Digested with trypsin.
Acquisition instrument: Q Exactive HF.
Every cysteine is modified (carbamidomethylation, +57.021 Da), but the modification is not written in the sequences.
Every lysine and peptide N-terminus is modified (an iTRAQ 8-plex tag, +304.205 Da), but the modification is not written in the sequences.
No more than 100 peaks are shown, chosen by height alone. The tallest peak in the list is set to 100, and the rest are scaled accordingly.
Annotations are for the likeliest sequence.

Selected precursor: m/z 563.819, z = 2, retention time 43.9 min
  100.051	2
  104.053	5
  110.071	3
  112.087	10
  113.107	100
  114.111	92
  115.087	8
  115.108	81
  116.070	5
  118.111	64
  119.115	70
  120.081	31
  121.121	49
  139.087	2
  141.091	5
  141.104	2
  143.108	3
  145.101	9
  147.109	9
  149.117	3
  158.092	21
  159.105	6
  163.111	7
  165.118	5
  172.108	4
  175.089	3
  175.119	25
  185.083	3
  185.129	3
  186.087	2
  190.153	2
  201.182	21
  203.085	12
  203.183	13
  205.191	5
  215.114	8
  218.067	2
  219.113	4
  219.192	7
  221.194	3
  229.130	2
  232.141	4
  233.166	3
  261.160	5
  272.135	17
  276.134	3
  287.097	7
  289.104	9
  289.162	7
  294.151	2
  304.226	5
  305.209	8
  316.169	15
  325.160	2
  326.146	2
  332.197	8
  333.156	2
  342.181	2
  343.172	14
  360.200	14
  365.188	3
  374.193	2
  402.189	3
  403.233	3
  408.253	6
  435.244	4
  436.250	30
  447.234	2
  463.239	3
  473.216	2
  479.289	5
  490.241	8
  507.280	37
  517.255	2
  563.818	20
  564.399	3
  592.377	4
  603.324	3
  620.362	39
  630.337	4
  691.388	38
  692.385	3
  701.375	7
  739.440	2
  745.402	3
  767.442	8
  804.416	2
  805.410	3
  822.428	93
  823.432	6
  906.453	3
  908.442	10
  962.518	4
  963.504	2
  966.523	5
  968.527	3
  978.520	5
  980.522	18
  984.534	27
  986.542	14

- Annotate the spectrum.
  y1 +R (175.119), y2 +G (232.141), y3 +G (289.162), y4 +A (360.200), y7 +ALF (691.388), b1 +M (436.250), b4 +ALF (767.442), y1-NH3 (158.092), y2-NH3 (215.114), y3-NH3 (272.135), y4-NH3 (343.172), y5-NH3 (490.241), y6-NH3 (603.324), a3 (592.377), prec++ (563.818), int AGG (186.087), int FAG (276.134), int ALF (332.197), int FAGG (333.156), int ALFA (403.233), Imm-M (104.053), Imm-R-NH3 (112.087), reporter (113.107), reporter (114.111), reporter (115.108), reporter (118.111), reporter (119.115), reporter (121.121)

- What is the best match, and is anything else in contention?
  #1 MALFAGGR, firm, 99%